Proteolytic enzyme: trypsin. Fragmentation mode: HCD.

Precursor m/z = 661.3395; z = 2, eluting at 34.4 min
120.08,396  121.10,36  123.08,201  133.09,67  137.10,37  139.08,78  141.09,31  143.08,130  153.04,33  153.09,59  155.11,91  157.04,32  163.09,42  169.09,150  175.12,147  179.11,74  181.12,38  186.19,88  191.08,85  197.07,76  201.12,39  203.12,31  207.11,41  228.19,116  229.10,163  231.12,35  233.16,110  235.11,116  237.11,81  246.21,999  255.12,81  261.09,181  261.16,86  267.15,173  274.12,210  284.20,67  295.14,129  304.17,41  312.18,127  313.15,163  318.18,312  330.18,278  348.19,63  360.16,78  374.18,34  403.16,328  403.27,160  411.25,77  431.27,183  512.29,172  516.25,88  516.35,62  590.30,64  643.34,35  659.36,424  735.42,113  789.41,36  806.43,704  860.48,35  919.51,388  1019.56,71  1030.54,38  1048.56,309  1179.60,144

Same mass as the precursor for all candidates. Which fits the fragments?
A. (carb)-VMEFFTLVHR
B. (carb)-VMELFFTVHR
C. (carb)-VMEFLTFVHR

Option B: (carb)-VMELFFTVHR. Ion matches (b and y): 10 for A, 15 for B and 12 for C.

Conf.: secure
Fragment matches: y1 = 175.12; y2 = 312.18; y3 = 411.25; y4 = 512.29; y5 = 659.36; y5(2+) = 330.18; y6 = 806.43; y7 = 919.51; y8 = 1048.56; y9 = 1179.60; y9(2+) = 590.30; b1 = 143.08; b2 = 274.12; b3 = 403.16; b4 = 516.25; y6-NH3 = 789.41; y8-H2O = 1030.54; internal TV = 201.12; internal LF-CO = 233.16; internal ME = 261.09; internal LF = 261.16; internal FF-CO = 267.15; internal FF = 295.14; internal FTV = 348.19; internal MEL = 374.18; imm(F) = 120.08